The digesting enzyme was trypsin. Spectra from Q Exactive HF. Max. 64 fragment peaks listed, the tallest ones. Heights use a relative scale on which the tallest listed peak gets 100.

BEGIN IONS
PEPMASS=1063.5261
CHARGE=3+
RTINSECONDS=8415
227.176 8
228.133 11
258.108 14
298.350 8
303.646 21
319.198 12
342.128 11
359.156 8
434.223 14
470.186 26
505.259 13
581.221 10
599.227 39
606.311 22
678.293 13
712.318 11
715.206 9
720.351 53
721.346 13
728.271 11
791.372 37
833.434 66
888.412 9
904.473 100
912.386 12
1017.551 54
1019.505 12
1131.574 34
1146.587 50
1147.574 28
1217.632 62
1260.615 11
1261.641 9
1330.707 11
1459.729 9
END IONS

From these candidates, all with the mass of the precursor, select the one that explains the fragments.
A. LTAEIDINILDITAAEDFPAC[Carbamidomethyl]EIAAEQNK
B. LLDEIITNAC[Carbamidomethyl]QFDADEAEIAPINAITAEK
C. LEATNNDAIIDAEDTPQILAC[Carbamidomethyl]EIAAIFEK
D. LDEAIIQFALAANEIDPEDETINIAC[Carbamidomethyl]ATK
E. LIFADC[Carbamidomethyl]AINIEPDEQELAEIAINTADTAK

E - LIFADC[Carbamidomethyl]AINIEPDEQELAEIAINTADTAK.

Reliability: confident
Fragment ions: 227.176 [b2], 228.133 [internal IN], 258.108 [internal EQ], 319.198 [y3], 342.128 [internal EPD], 359.156 [internal ADTA], 434.223 [y4], 470.186 [internal PDEQ], 505.259 [y5], 599.227 [internal PDEQE], 606.311 [y6], 720.351 [b6], 791.372 [b7], 833.434 [y8], 904.473 [b8], 1017.551 [y10], 1131.574 [b10], 1146.587 [y11], 1217.632 [y12], 1260.615 [b11], 1330.707 [y13]